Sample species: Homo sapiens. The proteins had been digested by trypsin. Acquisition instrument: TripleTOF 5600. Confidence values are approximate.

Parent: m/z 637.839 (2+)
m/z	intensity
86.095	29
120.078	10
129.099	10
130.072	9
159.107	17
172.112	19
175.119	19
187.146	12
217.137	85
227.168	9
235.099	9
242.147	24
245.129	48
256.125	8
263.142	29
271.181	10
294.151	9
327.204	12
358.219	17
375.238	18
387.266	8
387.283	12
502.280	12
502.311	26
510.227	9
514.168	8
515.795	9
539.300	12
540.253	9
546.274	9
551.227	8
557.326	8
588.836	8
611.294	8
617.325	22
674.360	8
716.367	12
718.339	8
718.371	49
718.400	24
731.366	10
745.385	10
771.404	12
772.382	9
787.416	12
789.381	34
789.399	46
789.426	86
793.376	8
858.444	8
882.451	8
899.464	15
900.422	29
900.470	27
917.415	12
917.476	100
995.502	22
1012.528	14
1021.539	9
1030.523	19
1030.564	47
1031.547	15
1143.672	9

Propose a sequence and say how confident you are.
MLLQATDDVLR
Estimated probability: 0.99
Next best: none

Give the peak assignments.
{"86.095": "imm. L/I", "175.119": "y1", "217.137": "a2", "242.147": "internal-LQ", "245.129": "b2", "271.181": "y2-NH3", "358.219": "b3", "387.266": "y3", "539.300": "b5-H2O", "617.325": "y5", "718.371": "y6", "771.404": "y7-H2O", "772.382": "y7-NH3", "789.399": "y7", "899.464": "y8-H2O", "917.476": "y8", "1012.528": "y9-H2O", "1030.564": "y9"}

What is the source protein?
Pentraxin-related protein PTX3 (PTX3, P26022), residues 72 to 82.